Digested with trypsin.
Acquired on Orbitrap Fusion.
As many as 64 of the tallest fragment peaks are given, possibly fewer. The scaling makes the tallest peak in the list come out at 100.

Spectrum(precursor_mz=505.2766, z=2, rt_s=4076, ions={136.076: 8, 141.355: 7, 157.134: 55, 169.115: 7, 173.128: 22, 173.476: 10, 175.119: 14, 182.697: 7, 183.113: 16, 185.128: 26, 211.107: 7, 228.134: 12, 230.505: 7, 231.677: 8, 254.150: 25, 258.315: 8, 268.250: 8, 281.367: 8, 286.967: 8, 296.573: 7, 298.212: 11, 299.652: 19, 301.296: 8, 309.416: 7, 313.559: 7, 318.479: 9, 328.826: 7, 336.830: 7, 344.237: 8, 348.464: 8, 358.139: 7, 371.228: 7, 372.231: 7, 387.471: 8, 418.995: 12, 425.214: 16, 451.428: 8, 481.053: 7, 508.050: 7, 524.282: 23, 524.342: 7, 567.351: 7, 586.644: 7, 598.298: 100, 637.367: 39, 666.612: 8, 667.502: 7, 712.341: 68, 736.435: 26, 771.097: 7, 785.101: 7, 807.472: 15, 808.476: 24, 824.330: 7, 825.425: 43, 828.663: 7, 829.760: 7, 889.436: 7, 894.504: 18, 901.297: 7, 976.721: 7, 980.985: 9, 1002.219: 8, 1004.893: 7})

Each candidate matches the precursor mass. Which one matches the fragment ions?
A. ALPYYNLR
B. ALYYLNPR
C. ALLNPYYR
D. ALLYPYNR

Option C, ALLNPYYR.

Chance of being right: 0.95
What each peak is: y4 at 598.30, y5 at 712.34, a2 at 157.13, y6 at 825.43, b2 at 185.13, y4^2 at 299.65, y1 at 175.12, b3 at 298.21, immonium Y at 136.08
Probable co-eluting peptide: LSAVLVYSR (2+), giving b4 at 371.23, y3 at 425.21, y4 at 524.28, y5 at 637.37, y6 at 736.44, y7 at 807.47, y8 at 894.50